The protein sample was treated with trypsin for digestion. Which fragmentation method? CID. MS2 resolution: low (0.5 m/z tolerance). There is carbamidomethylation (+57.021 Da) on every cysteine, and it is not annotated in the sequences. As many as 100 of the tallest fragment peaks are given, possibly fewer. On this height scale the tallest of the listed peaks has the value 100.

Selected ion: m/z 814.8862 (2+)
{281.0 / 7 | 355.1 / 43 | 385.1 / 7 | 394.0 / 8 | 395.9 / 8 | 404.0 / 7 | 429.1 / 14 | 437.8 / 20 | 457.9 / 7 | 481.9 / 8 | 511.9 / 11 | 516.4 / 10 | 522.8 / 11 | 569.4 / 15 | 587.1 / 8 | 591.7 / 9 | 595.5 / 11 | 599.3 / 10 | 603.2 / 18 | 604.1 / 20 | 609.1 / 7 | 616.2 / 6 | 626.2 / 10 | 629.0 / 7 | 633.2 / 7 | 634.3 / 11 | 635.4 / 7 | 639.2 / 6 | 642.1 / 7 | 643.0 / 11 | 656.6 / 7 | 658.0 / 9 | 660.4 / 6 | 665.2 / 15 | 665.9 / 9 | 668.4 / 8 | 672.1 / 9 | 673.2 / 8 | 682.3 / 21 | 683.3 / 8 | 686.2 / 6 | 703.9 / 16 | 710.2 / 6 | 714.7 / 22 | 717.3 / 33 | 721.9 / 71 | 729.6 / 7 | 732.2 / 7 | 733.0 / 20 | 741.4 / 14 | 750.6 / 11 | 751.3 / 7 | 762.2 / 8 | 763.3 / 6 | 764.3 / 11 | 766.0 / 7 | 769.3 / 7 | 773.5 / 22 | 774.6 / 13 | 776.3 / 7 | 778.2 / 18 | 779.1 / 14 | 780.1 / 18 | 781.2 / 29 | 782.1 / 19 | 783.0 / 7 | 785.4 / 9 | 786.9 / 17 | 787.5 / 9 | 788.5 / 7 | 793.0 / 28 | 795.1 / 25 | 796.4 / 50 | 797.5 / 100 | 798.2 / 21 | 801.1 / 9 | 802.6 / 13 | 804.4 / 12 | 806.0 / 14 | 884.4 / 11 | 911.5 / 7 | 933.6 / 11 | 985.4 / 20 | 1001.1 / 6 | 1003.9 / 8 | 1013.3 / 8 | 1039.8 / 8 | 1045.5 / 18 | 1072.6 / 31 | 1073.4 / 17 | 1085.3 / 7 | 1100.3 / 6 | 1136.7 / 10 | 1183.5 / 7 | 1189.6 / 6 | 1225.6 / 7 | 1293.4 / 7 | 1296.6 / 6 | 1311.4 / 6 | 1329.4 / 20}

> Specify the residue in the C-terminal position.
Residue: lysine (K).

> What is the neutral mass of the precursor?
1627.758 Da, calculated as (m/z − 1.00728) × 2.

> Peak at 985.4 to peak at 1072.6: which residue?
Taking the difference yields 87.2, in agreement with serine (S), residue mass 87.0.

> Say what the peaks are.
404.0 (y3 +KEK), 682.3 (y5 +YD), 797.5 (y6 +D), 884.4 (y7 +S), 985.4 (y8 +T), 1072.6 (y9 +S), 1329.4 (y11 +EQ), 721.9 (y12++ +I), 429.1 (b4), 1225.6 (b11), 1183.5 (y10-NH3), 1311.4 (y11-H2O), 626.2 (b6-H2O), 616.2 (a6), 806.0 (precursor-H2O++), 683.3 (y5 isotope), 1073.4 (y9 isotope)

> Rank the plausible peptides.
SVIEQSTSDYDKEK
Probability correct: 0.99
Close rivals: none in contention

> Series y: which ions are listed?
y3, y5, y6, y7, y8, y9, y11 and y12.

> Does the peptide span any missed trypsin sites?
Missed cleavage count: 1; located after K12.

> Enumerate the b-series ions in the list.
b4 and b11.

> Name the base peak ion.
The annotation at m/z 797.5 is y6, which stands for the last 6 residues (DYDKEK), charge 1+.